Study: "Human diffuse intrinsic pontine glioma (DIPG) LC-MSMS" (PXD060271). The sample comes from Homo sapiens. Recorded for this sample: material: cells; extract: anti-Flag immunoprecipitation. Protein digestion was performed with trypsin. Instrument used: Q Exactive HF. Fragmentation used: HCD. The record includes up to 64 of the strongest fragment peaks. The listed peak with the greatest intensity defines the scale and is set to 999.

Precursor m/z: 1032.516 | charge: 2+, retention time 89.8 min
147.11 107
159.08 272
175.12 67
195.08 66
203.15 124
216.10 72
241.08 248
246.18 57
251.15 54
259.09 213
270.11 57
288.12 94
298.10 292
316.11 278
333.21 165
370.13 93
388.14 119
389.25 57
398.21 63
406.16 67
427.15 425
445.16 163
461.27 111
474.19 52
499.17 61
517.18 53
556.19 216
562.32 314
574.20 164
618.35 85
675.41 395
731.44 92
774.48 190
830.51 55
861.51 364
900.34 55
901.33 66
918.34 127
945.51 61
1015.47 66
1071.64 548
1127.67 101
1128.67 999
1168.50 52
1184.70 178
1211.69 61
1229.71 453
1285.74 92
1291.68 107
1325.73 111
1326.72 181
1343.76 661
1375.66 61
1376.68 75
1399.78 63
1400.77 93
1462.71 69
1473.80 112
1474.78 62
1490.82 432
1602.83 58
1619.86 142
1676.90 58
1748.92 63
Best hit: EE(cam)EEFNTGPLSVLTQSVK - 35%; or E(cam)EEEFNTGPLSVLTQSVK - 30%
Localization is not certain.
Neutral mass: 2063.017 Da
Peaks accounted for (top candidate):
147.11 → y1
246.18 → y2
333.21 → y3
461.27 → y4
562.32 → y5
675.41 → y6
774.48 → y7
861.51 → y8
1071.64 → y10
1128.67 → y11
1229.71 → y12
1343.76 → y13
1490.82 → y14
1619.86 → y15
1748.92 → y16
316.11 → b2
445.16 → b3
574.20 → b4
1211.69 → y12-H2O
1326.72 → y13-NH3
1473.80 → y14-NH3
298.10 → b2-H2O
427.15 → b3-H2O
556.19 → b4-H2O
288.12 → a2
159.08 → internal-TG
216.10 → internal-NT
241.08 → internal-EE-H2O
259.09 → internal-EE
406.16 → internal-EEF